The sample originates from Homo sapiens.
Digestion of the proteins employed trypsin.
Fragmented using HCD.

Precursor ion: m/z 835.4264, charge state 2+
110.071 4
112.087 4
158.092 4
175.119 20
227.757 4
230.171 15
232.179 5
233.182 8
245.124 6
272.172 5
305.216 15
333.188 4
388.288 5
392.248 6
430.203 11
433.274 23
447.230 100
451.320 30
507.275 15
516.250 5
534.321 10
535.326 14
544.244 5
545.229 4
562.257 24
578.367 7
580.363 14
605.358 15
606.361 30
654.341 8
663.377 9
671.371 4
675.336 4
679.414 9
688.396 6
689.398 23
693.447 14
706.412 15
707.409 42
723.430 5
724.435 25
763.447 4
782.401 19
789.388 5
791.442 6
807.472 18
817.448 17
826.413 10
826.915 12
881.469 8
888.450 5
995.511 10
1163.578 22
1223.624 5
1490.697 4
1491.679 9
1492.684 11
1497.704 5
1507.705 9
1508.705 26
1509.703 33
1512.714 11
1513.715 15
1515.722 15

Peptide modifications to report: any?
The answer is yes: a TMTpro tag on the N-terminus and deamidation on N8.

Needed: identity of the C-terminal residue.
Arginine, written R.

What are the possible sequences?
(+304.21)-SDFQVNLN(+0.98)NASR
Match confidence: 99%

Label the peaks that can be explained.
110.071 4 none
112.087 4 imm R-NH3
158.092 4 y(1)-NH3
175.119 20 y(1)
227.757 4 none
230.171 15 none
232.179 5 none
233.182 8 none
245.124 6 y(2)-NH3
272.172 5 none
305.216 15 cleaved tag
333.188 4 y(3)
388.288 5 none
392.248 6 b(1)
430.203 11 y(4)-NH3
433.274 23 none
447.230 100 y(4)
451.320 30 none
507.275 15 b(2)
516.250 5 none
534.321 10 none
535.326 14 none
544.244 5 y(5)-H2O
545.229 4 y(5)-NH3
562.257 24 y(5)
578.367 7 none
580.363 14 none
605.358 15 none
606.361 30 none
654.341 8 b(3)
663.377 9 none
671.371 4 none
675.336 4 y(6)
679.414 9 none
688.396 6 none
689.398 23 none
693.447 14 none
706.412 15 none
707.409 42 none
723.430 5 none
724.435 25 none
763.447 4 none
782.401 19 b(4)
789.388 5 y(7)
791.442 6 none
807.472 18 none
817.448 17 none
826.413 10 parent-H2O++
826.915 12 parent-NH3++
881.469 8 b(5)
888.450 5 y(8)
995.511 10 b(6)
1163.578 22 y(10)
1223.624 5 b(8)
1490.697 4 none
1491.679 9 none
1492.684 11 none
1497.704 5 none
1507.705 9 none
1508.705 26 none
1509.703 33 none
1512.714 11 none
1513.715 15 none
1515.722 15 none

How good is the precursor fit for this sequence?
The m/z calculates to 835.4269, so the error is -0.6 ppm.

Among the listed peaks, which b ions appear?
b1, b2, b3, b4, b5, b6 and b8.